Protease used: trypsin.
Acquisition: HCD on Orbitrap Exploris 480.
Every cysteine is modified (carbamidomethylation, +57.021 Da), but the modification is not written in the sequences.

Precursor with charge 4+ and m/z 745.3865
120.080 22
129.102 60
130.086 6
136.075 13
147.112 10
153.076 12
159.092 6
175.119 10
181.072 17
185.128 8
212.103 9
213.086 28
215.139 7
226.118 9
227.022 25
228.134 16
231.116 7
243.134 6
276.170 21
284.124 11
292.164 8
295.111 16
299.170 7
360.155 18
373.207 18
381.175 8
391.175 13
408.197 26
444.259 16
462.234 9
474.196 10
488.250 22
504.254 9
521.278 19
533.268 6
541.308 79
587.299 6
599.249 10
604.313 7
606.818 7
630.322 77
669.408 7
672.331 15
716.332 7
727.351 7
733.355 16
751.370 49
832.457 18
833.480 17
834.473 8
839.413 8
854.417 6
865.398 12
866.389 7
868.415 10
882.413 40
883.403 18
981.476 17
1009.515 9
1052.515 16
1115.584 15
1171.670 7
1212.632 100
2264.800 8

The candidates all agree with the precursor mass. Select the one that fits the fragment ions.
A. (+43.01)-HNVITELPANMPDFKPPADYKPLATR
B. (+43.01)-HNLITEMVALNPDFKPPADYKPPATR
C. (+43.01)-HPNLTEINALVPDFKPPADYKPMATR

Candidate B: (+43.01)-HNLITEMVALNPDFKPPADYKPPATR.

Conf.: 0.90
Peak assignments: y1 +R at 175.12 | y2 +T at 276.17 | y4 +PA at 444.26 | y5 +P at 541.31 | y6 +K at 669.41 | y7 +Y at 832.46 | y10 +PAD at 1115.58 | y11 +P at 1212.63 | y11^2+ at 606.82 | b1 +(+43.01)-H at 181.07 | b2 +N at 295.11 | b3 +L at 408.20 | b4 +I at 521.28 | b6 +TE at 751.37 | b7 +M at 882.41 | b8 +V at 981.48 | b9 +A at 1052.52 | b3-17 at 391.18 | b4-17 at 504.25 | b5-18 at 604.31 | b6-18 at 733.36 | b7-17 at 865.40 | a1 at 153.08 | a7 at 854.42 | int AL at 185.13 | int NP at 212.10 | int PD at 213.09 | int IT at 215.14 | int NL at 228.13 | int MV at 231.12 | int PAD at 284.12 | int YK at 292.16 | int ALN at 299.17 | int EMV at 360.16 | int PPAD at 381.18 | int NPDF at 474.20 | int PDFK at 488.25 | int PPADYK at 672.33 | immonium F at 120.08 | immonium Y at 136.08